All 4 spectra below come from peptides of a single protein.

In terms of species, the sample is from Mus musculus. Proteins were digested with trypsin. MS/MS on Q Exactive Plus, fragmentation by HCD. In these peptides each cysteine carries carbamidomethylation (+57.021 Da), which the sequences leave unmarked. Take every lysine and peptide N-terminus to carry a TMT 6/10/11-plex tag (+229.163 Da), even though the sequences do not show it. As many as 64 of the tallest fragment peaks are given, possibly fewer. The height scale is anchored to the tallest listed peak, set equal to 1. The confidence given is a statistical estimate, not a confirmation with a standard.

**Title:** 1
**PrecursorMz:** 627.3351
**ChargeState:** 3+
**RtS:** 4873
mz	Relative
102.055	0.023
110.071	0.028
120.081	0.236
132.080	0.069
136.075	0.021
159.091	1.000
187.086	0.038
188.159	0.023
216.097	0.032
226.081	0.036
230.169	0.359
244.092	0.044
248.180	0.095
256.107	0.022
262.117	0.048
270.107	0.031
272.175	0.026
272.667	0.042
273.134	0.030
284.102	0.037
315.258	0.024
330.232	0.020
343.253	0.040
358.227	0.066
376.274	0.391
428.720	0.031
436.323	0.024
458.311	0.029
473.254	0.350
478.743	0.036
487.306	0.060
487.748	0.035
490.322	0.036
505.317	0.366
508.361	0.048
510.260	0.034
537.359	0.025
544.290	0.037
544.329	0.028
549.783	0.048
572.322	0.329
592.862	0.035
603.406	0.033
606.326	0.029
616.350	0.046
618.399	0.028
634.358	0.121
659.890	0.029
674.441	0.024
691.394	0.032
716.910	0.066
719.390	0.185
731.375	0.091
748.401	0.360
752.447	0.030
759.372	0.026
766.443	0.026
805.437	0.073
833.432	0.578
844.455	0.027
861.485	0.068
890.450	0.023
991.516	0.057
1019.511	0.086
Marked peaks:
  376.274 y1+ +K
  505.317 y2+ +E
  634.358 y3+ +E
  748.401 y4+ +N
  861.485 y5+ +L
  358.227 b1+ +Q
  473.254 b2+ +D
  572.322 b3+ +V
  719.390 b4+ +F
  833.432 b5+ +N
  1019.511 b6+ +W
  487.306 y2-H2O+
  616.350 y3-H2O+
  731.375 y4-NH3+
  844.455 y5-NH3+
  330.232 a1+
  544.329 a3+
  691.394 a4+
  805.437 a5+
  991.516 a6+
  216.097 internal NE-CO
  226.081 internal NE-H2O
  244.092 internal NE
  262.117 internal FN
  102.055 Imm-E
  120.081 Imm-F
  159.091 Imm-W
  230.169 tag ion
Putative peptide: QDVFNWLNEEK
Estimated confidence: near certain, 99%
Competing matches: none

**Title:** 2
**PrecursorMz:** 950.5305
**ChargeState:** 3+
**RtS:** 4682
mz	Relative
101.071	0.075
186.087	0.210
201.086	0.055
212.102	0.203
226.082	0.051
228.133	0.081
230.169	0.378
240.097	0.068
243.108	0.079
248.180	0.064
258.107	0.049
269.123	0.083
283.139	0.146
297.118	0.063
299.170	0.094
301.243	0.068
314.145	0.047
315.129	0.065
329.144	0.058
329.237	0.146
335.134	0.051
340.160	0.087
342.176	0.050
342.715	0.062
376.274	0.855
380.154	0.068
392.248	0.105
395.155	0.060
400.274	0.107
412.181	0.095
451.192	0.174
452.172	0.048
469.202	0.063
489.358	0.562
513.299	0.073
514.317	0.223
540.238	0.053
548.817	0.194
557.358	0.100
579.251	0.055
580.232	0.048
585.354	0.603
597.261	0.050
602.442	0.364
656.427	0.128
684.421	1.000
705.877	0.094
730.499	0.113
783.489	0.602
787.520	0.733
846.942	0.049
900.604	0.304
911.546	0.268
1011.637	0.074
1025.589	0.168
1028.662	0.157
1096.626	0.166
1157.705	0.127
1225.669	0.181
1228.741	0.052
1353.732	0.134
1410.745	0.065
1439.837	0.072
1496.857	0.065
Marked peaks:
  376.274 y1+ +K
  489.358 y2+ +L
  602.442 y3+ +L
  730.499 y4+ +Q
  787.520 y5+ +G
  900.604 y6+ +L
  1028.662 y7+ +Q
  1157.705 y8+ +E
  1228.741 y9+ +A
  1439.837 y11+ +PN
  1496.857 y12+ +G
  329.237 b1+ +V
  400.274 b2+ +A
  514.317 b3+ +N
  585.354 b4+ +A
  684.421 b5+ +V
  783.489 b6+ +V
  911.546 b7+ +Q
  1025.589 b8+ +N
  1096.626 b9+ +A
  1225.669 b10+ +E
  1353.732 b11+ +Q
  1410.745 b12+ +G
  1011.637 y7-NH3+
  301.243 a1+
  557.358 a4+
  656.427 a5+
  186.087 internal AN
  201.086 internal AE
  212.102 internal PN
  228.133 internal VQ
  240.097 internal EQ-H2O
  243.108 internal QN
  258.107 internal EQ
  269.123 internal GPN
  283.139 internal QGP
  297.118 internal NAE-H2O
  299.170 internal QLG
  314.145 internal QNA
  315.129 internal NAE
  329.144 internal AEQ
  340.160 internal GPNA
  342.176 internal VQN
  412.181 internal EQGP
  540.238 internal PNAEQ
  101.071 Imm-Q
  230.169 tag ion
Putative peptide: VANAVVQNAEQGPNAEQLGQLLK
Estimated confidence: near certain, 99%
Competing matches: none

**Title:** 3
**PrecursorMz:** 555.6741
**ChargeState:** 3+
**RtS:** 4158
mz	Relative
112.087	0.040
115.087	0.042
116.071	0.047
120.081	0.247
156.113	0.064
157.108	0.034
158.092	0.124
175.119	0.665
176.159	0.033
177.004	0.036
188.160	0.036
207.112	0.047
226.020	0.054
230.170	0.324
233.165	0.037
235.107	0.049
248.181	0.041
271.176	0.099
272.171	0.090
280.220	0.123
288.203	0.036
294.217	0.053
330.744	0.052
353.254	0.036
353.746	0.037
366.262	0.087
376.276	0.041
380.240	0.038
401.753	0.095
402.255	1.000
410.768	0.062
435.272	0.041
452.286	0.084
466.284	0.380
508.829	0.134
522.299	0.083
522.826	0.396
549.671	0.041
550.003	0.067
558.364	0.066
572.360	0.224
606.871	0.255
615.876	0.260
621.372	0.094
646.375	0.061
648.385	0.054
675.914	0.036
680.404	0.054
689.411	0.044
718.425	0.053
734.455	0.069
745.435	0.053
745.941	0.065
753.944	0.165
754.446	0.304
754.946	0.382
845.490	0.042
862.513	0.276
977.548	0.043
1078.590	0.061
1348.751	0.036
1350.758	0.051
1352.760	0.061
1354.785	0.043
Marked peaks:
  175.119 y1+ +R
  288.203 y2+ +L
  435.272 y3+ +F
  522.299 y4+ +S
  621.372 y5+ +V
  734.455 y6+ +L
  862.513 y7+ +Q
  977.548 y8+ +D
  1078.590 y9+ +T
  294.217 b1++ +K
  402.255 b3++ +TD
  466.284 b4++ +Q
  522.826 b5++ +L
  572.360 b6++ +V
  615.876 b7++ +S
  689.411 b8++ +F
  157.108 y1-H2O+
  158.092 y1-NH3+
  271.176 y2-NH3+
  845.490 y7-NH3+
  606.871 b7-H2O++
  680.404 b8-H2O++
  549.671 prec-H2O+++
  550.003 prec-NH3+++
  207.112 internal SF-CO
  235.107 internal SF
  112.087 Imm-R-NH3
  120.081 Imm-F
  230.170 tag ion
Putative peptide: KTDQLVSFLR
Estimated confidence: near certain, 99%
Competing matches: none

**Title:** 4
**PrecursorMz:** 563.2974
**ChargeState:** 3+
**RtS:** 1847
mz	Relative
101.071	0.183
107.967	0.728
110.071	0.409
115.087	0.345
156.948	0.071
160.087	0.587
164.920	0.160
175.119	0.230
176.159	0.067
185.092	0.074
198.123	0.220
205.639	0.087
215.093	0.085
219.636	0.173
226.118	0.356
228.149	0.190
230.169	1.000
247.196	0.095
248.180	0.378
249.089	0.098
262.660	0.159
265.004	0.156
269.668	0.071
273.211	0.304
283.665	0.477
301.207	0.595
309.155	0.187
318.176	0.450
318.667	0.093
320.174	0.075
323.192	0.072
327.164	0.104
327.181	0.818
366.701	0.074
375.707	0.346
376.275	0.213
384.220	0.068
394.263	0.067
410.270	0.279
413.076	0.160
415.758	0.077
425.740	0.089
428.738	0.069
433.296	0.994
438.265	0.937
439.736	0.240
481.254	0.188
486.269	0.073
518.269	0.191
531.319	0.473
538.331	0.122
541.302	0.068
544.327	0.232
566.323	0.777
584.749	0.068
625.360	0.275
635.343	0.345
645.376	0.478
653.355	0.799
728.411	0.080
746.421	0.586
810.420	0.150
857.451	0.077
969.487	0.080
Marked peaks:
  376.275 y1+ +K
  433.296 y2+ +G
  810.420 y5+ +TM(+15.99)E
  518.269 y7++ +PQ
  301.207 b1+ +A
  438.265 b2+ +H
  219.636 b2++
  566.323 b3+ +Q
  283.665 b3++
  653.355 b4+ +S
  327.181 b4++
  375.707 b5++ +P
  439.736 b6++ +Q
  544.327 y3-H2O+
  645.376 y4-CH4SO+
  746.421 y5-CH4SO+
  486.269 y7-CH4SO++
  635.343 b4-H2O+
  318.176 b4-H2O++
  318.667 b4-NH3++
  366.701 b5-H2O++
  481.254 b7-H2O++
  273.211 a1+
  410.270 a2+
  538.331 a3+
  625.360 a4+
  185.092 internal SP
  198.123 internal PQ-CO
  226.118 internal PQ
  249.089 internal TM(+15.99)
  309.155 internal PQT-H2O
  327.164 internal PQT
  101.071 Imm-Q
  110.071 Imm-H
  230.169 tag ion
Putative peptide: AHQSPQTM(+15.99)EGK
Estimated confidence: near certain, 99%
Competing matches: none

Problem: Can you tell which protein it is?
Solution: Serine/threonine-protein phosphatase 6 regulatory subunit 1 (Ppp6r1, Q7TSI3).

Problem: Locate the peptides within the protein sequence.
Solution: KTDQLVSFLR (135-144), QDVFNWLNEEK (180-190), VANAVVQNAEQGPNAEQLGQLLK (470-492), AHQSPQTMEGK (814-824).

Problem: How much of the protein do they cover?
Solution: Together they cover 55 out of 856 residues (6%).